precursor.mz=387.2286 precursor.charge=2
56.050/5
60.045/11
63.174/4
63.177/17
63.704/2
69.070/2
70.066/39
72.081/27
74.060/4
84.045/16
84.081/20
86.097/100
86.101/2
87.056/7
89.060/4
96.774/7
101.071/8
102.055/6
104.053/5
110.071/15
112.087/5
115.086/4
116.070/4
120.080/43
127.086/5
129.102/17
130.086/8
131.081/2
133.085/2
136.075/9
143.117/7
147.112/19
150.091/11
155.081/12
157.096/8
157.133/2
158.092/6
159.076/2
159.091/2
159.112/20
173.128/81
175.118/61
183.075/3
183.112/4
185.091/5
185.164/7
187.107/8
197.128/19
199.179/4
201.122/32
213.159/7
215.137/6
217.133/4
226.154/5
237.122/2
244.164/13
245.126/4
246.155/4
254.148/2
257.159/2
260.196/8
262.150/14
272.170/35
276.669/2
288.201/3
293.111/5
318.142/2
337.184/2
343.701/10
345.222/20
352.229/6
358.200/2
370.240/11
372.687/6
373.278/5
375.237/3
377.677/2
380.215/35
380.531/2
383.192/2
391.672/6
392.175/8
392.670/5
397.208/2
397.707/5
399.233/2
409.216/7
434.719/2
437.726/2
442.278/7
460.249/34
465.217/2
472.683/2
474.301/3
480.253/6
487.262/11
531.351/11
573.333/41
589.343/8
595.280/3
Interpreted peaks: 175.118 y1 | 246.155 y2 | 345.222 y3 | 460.249 y4 | 573.333 y5 | 201.122 b2 | 158.092 y1-17 | 183.112 b2-18 | 60.045 a1 | 173.128 a2 | 72.081 Imm-V | 86.097 Imm-L/I | 112.087 Imm-R-17
Proposed sequence: SLIDVAR, 0.80; SLLDVAR, 0.10
I/L variants: identical fragment masses.
Measured neutral mass: 772.443 Da

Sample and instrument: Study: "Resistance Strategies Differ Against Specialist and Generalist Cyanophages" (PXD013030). Experimental condition: organism: Synechococcus; treatment: cyanophage infection. The enzyme used for digestion was trypsin. Instrument: Q Exactive (fragmentation by HCD).